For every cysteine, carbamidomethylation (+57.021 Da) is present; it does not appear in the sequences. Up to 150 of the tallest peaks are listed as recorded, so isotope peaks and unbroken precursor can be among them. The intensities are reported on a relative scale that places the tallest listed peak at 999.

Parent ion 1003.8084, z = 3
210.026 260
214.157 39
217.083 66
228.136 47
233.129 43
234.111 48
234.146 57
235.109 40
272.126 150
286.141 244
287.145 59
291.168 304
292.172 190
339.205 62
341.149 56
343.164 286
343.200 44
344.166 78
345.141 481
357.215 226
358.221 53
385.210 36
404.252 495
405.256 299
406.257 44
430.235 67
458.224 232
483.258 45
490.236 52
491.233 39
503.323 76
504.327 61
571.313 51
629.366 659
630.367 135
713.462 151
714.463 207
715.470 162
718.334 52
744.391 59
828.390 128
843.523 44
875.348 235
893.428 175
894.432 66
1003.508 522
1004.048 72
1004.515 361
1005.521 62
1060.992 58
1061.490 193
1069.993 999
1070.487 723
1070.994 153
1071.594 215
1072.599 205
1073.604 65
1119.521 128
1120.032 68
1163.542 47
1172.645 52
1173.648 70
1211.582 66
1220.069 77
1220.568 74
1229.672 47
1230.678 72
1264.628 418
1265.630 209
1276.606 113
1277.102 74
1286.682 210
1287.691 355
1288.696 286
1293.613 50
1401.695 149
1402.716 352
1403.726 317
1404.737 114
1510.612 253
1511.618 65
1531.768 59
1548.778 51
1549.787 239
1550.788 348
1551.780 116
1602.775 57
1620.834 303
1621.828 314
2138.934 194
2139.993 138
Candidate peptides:
  TDQILNSVPGADNSGFEPYPYDPEGAKK, probability 90%
Calculated monoisotopic mass: 3008.4040 Da | Precursor error: -0.2 ppm | Share of listed intensity explained: 34% | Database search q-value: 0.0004 | Neutral mass: 3008.403 Da
Explained peaks: 1069.993 (y(20)^2) | 1070.487 (y(20)^2 iso1) | 629.366 (y(6)) | 345.141 (b(3)) | 1264.628 (y(11)) | 458.224 (b(4)) | 1265.630 (y(11) iso1) | 2138.934 (y(20)) | 1061.490 (y(20)-17^2) | 1070.994 (y(20)^2 iso2) | 630.367 (y(6) iso1) | 1119.521 (y(21)^2) | 1276.606 (y(24)^2) | 1220.069 (y(23)^2) | 1220.568 (y(23)^2 iso1) | 1277.102 (y(24)^2 iso1) | 1120.032 (y(21)^2 iso1) | 217.083 (b(2)) | 1211.582 (b(12)) | 744.391 (y(7)) | 1060.992 (y(20)-18^2) | 341.149 (internal PGAD) | 571.313 (b(5)) | 483.258 (internal PEGAK)

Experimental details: For digestion, trypsin was used. These spectra were measured on Q Exactive.